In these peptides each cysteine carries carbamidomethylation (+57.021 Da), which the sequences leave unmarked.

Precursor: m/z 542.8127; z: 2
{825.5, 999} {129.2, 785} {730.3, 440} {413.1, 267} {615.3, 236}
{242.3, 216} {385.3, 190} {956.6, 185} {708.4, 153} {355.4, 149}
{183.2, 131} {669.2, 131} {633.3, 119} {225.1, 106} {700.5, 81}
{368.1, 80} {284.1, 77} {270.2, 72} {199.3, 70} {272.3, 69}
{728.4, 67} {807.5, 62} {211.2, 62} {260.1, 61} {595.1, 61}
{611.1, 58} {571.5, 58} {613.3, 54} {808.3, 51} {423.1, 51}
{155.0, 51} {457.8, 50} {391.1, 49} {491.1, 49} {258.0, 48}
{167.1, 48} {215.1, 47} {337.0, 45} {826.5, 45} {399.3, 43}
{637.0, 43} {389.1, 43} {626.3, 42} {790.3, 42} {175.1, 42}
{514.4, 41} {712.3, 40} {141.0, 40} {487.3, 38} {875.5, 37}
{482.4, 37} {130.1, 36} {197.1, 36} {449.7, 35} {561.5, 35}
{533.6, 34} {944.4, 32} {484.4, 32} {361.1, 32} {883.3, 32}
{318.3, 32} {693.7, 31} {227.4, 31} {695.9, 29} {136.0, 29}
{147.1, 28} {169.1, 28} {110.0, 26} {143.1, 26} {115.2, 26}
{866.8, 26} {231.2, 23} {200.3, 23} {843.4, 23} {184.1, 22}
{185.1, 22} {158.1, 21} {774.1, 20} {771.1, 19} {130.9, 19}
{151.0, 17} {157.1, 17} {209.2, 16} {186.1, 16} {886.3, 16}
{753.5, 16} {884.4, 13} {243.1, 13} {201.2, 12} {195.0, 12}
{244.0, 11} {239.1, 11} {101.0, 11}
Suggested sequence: KMPLTEPLR
Assignment confidence: very high, 99%
Also possible: none close
Mods: none
Precursor error: -0.2 ppm
Matched intensity: 34%
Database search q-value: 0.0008
Precursor neutral mass: 1083.611 Da
Order not shown by the fragments: P7-L8
Peak labels: 157.1 -> y1-18 | 158.1 -> y1-17 | 175.1 -> y1 | 260.1 -> b2 | 368.1 -> y3-17 | 385.3 -> y3 | 413.1 -> y7^2 | 514.4 -> y4 | 615.3 -> y5 | 700.5 -> b6 | 728.4 -> y6 | 807.5 -> y7-18 | 825.5 -> y7 | 826.5 -> y7+i | 956.6 -> y8

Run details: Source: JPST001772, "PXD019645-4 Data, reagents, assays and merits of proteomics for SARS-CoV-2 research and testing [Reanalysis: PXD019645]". The peptides result from digestion with trypsin. Note that the instrument was Orbitrap Fusion Lumos. Fragment masses are of low resolution, good to about 0.5 m/z.